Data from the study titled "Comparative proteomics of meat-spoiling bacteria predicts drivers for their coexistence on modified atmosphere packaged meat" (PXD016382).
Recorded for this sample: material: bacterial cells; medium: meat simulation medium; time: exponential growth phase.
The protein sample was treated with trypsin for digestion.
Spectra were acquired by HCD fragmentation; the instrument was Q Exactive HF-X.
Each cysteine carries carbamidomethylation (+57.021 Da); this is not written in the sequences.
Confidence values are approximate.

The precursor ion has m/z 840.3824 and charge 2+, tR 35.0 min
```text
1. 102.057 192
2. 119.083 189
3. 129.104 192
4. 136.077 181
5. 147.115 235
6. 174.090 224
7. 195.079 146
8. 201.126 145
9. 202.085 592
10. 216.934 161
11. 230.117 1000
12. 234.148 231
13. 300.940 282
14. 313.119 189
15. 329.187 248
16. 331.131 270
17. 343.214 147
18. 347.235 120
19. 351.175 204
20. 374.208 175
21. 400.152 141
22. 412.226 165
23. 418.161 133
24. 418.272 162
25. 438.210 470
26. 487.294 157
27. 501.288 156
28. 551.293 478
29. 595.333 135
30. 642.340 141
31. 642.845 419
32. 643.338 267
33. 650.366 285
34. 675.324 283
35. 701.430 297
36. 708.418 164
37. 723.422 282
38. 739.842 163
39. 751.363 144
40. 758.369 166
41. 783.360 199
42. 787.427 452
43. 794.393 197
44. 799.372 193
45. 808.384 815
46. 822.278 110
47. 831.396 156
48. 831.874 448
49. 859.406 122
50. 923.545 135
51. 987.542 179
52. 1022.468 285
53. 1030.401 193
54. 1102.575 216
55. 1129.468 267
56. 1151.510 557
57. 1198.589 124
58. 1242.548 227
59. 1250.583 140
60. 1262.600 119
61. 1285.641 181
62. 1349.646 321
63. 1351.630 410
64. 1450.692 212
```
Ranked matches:
#1 NSESCDSIHVLSGM[Oxidation]K - 99%
Mods: oxidation on M14 | Elemental formula: C66H110N20O27S2 | Theoretical neutral mass: 1678.7291 Da | Precursor mass error: +12.6 ppm | Intensity explained: 54% | Bonds covered: 12 of 14 | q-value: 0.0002 | Neutral mass: 1678.750 Da | Order not shown by the fragments: S7-I8, G13-M14
Matched peaks:
  808.384 precursor-CH4SO++
  202.085 b2+
  551.293 y5+
  438.210 y4+
  787.427 y7+
  831.874 precursor-NH3++
  1349.646 y12+
  650.366 y6+
  675.324 y12++
  723.422 y7-CH4SO+
  331.131 b3+
  1129.468 b10+
  147.115 y1+
  1242.548 b11+
  174.090 a2+
  1102.575 y10+
  351.175 y3+
  783.360 y14++
  1030.401 b9+
  129.104 y1-H2O+
  102.057 immonium E
  313.119 b3-H2O+
  1285.641 y12-CH4SO+
  987.542 y9+
  374.208 y4-CH4SO+
  739.842 y13++
  487.294 y5-CH4SO+
  751.363 y14-CH4SO++
  400.152 b4-H2O+
  923.545 y9-CH4SO+
  418.161 b4+
  1262.600 y11+
Another precursor seems to contribute: TQVTVEYNEDGTPAR, charge 2, m/z 840.41; its peaks: b2+ 230.117, b3+ 329.187, y3+ 343.214, y5+ 501.288, y8+ 859.406, y9+ 1022.468, y10+ 1151.510, y11+ 1250.583, y12+ 1351.630, y13+ 1450.692